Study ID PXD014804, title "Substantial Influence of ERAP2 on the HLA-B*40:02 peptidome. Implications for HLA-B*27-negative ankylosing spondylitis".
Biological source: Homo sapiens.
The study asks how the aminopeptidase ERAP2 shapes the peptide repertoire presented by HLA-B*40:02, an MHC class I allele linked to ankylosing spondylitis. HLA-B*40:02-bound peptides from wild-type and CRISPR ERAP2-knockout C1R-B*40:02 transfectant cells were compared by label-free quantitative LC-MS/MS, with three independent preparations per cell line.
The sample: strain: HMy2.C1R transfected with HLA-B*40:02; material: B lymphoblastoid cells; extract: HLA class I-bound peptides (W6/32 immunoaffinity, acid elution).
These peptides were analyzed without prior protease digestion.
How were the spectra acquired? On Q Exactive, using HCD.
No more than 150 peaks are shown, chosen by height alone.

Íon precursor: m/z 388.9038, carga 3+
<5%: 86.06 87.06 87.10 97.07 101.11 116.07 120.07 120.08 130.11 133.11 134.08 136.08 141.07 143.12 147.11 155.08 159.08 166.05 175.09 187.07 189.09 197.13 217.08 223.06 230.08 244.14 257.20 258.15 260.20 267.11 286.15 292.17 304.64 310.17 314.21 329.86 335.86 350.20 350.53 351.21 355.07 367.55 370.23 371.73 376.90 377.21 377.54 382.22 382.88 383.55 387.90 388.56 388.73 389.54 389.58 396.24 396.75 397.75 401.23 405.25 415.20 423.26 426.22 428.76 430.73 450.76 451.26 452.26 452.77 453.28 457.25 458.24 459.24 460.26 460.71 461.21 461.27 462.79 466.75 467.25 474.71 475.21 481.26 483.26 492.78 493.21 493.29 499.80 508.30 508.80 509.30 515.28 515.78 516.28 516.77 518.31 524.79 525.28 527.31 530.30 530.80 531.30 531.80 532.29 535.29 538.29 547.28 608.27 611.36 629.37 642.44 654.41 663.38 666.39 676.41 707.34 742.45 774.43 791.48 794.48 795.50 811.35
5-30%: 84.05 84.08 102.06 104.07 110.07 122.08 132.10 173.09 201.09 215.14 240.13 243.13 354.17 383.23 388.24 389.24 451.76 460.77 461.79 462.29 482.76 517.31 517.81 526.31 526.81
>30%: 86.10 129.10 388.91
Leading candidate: LEKKKDYKL, probability 0.99
Mods: none
Formula: C54H93N13O15
Calculated mass: 1163.6914 Da
Mass error: -1.6 ppm
Intensity explained: 55%
Bonds covered: 8 of 8
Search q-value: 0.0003
Protein: Probable U3 small nucleolar RNA-associated protein 11 (UTP11, Q9Y3A2)
Taxon: Homo sapiens
Precursor neutral mass: 1163.690 Da
Stretches of unproven order: none
Peak annotations:
ion	m/z
y1	132.10
y2	260.20
y3	423.26
y4	538.29
y5	666.39
y6	794.48
y6 2+	397.75
y7 2+	461.79
y8 2+	526.31
y8 3+	351.21
b2	243.13
b5 2+	314.21
b6	742.45
b6 2+	371.73
b8 2+	517.31
y3-H2O	405.25
y7-NH3 2+	453.28
b8-H2O 2+	508.30
b8-NH3 2+	508.80
a2	215.14
prec 3+	388.91
int(EK-H2O)	240.13
int(KK)	257.20
int(EK)	258.15
int(YK)	292.17
int(KKDY)	535.29
immonium E-H2O	84.05
immonium K-NH3	84.08
immonium L/I	86.10
immonium K	101.11
immonium E	102.06
immonium Y	136.08
immonium L/I 13C	87.10
y1 13C	133.11
b2 13C	244.14
prec 3+ 13C	389.24
y7 2+ 13C	462.29
y7 2+ 13C2	462.79
b8-NH3 2+ 13C	509.30
b8 2+ 13C	517.81
b8 2+ 13C2	518.31
y8 2+ 13C	526.81
y8 2+ 13C2	527.31